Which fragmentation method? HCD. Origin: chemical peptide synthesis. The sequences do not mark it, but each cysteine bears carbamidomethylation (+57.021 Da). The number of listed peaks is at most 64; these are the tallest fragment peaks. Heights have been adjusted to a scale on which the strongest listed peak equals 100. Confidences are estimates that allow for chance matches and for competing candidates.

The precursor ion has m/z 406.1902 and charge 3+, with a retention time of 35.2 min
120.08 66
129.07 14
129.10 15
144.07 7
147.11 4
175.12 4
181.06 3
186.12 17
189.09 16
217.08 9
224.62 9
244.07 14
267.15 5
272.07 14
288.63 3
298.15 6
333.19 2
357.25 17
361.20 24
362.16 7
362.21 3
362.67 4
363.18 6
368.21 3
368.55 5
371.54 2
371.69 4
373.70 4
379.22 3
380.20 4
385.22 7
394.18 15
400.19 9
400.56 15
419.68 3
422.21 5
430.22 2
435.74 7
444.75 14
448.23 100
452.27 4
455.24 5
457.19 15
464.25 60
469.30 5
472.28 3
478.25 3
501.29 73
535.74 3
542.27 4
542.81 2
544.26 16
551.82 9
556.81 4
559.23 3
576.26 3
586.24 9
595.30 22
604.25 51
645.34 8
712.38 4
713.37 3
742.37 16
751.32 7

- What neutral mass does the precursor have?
  Neutral mass = 3 × (m/z − 1.00728) = 1215.549 Da.

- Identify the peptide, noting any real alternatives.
  ECGKFFSWR [99%]

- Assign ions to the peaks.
  175.12  y1+ +R
361.20  y2+ +W
448.23  y3+ +S
224.62  y3++
595.30  y4+ +F
298.15  y4++
742.37  y5+ +F
371.69  y5++
435.74  y6++ +K
464.25  y7++ +G
544.26  y8++ +C
430.22  y3-H2O+
363.18  y5-NH3++
455.24  y7-H2O++
535.74  y8-NH3++
272.07  b2-H2O+
457.19  b4-H2O+
604.25  b5-H2O+
751.32  b6-H2O+
419.68  b7-H2O++
400.19  p-H2O+++
186.12  internal-GK
333.19  internal-GKF
120.08  immonium F

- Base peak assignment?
  The ion y3+ accounts for m/z 448.23: the last 3 residues (SWR), charge 1+.